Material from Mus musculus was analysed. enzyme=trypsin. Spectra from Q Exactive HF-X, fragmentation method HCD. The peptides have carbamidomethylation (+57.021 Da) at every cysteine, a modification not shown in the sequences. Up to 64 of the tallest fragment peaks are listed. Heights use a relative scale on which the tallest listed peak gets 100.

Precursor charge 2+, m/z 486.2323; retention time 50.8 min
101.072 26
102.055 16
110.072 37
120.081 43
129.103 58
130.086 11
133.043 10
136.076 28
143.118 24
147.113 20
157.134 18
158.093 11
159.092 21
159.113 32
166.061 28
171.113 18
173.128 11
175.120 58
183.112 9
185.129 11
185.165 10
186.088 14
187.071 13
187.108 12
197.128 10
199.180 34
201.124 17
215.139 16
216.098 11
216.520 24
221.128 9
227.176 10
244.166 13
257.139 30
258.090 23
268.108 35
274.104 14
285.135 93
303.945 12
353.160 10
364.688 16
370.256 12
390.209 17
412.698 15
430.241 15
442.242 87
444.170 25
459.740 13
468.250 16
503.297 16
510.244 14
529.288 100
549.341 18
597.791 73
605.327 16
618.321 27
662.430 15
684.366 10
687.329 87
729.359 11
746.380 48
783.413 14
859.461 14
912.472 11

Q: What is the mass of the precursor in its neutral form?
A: The value is 970.450 Da, the product of (m/z − 1.00728) and 2.

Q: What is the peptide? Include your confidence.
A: FHPCWPK, probability 0.98

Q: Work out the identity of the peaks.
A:
110.072 → H immonium
120.081 → F immonium
129.103 → y1-H2O
130.086 → y1-NH3
133.043 → C(cam) immonium
147.113 → y1
159.092 → W immonium
244.166 → y2
257.139 → a2
285.135 → b2
412.698 → y6(2+)
430.241 → y3
444.170 → internal-PCW
687.329 → y5
Probable co-eluting peptide: ILQDIASGR (2+, m/z 486.78): y1 175.120, b2 227.176, y4 390.209, y5 503.297, y6 618.321, y7 746.380, y8 859.461